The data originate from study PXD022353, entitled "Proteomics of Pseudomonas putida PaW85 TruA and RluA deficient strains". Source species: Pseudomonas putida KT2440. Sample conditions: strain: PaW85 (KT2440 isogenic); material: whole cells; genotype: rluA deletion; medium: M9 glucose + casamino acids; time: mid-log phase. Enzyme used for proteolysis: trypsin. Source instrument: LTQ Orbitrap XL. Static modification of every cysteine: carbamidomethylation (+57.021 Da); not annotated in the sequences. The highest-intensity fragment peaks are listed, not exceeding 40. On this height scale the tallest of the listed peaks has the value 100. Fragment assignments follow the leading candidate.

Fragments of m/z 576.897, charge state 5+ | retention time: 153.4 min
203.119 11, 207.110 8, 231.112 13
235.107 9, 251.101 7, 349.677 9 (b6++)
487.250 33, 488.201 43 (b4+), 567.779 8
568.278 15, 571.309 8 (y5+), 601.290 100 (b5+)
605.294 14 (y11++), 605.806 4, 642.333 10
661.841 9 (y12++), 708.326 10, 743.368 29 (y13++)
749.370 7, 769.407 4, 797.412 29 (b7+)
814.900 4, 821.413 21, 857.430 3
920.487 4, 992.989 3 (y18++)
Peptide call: RTDDLPVVGSQNLYLTGHDEVHSISK [45%] / RTDDLPVVGSQNLYLTGHDEVHSLSK [45%]
The sequence fits with Ile and with Leu.